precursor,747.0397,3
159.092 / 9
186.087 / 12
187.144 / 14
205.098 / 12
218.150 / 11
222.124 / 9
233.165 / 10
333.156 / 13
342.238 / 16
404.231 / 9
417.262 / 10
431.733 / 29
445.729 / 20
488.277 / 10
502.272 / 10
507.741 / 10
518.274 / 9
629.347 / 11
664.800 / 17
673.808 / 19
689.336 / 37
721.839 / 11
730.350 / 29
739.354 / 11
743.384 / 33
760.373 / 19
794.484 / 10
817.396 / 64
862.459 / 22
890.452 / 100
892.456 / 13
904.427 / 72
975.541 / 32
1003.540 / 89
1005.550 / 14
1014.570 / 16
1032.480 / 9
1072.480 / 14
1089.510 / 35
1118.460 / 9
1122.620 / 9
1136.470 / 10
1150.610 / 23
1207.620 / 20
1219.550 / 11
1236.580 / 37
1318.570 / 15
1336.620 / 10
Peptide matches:
  LFRPDNFIFGQSGAGNNWAK (confidence 0.99)
Modified residues: none
Molecular formula: C103H147N29O28
Monoisotopic mass: 2238.0970 Da
Share of listed intensity explained: 74%
Protein match: Tubulin beta-3 chain (Tubb3, Q9ERD7)
Organism: Mus musculus
Residues whose order the peaks leave open: L1-R3, P4-D5, G15-N16, A19-K20
Assignments: 890.452 is b7+; 1003.540 is b8+; 904.427 is y9+; 817.396 is y8+; 689.336 is y6+; 1236.580 is y12+; 1089.510 is y11+; 743.384 is b6+; 975.541 is a8+; 1150.610 is b9+; 862.459 is a7+; 445.729 is b7++; 1207.620 is b10+; 760.373 is y7+; 1072.480 is y11-NH3+; 333.156 is FGQ internal; 186.087 is GQ internal; 205.098 is FG internal; 218.150 is y2+; 629.347 is b5+; 1219.550 is y12-NH3+; 233.165 is a2+; 417.262 is b3+; 502.272 is b8++; 507.741 is y10-H2O++; 159.092 is imm(W); 404.231 is y3+; 518.274 is y4+; 1032.480 is y10+

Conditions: The sample was prepared from Mus musculus. Proteolytic enzyme: trypsin. Instrument | Q Exactive.